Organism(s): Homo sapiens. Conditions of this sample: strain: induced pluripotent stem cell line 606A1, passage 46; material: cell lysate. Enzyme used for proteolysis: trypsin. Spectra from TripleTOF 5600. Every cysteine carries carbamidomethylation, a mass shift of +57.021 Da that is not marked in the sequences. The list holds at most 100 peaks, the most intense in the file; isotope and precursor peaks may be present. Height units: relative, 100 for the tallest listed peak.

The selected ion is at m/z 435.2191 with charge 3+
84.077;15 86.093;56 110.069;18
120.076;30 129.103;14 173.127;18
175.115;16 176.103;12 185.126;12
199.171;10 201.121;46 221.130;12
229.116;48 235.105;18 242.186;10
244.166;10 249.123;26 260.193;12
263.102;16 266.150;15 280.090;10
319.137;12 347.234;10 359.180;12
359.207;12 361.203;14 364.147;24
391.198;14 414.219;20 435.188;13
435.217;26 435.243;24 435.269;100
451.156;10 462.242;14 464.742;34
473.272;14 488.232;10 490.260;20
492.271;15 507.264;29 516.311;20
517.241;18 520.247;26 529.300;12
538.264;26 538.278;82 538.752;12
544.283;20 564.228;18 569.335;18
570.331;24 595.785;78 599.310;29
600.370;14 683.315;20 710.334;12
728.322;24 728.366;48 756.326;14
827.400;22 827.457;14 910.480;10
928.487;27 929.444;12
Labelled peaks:
y2 +LK: 260.193
y3 +S: 347.234
y5 +HD: 599.310
y6 +E: 728.366
y7^2 +V: 414.219
y8 +T: 928.487
y8^2: 464.742
y9^2 +F: 538.278
y10^2 +D: 595.785
b2 +LD: 229.116
y1-H2O: 129.103
y2-H2O: 242.186
y6-H2O: 710.334
y8-H2O: 910.480
a2: 201.121
imm H: 110.069
Best match: LDFTVEHDSLK [99%]
Chemical formula: C58H90N14O20; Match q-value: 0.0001; Precursor neutral mass: 1302.635 Da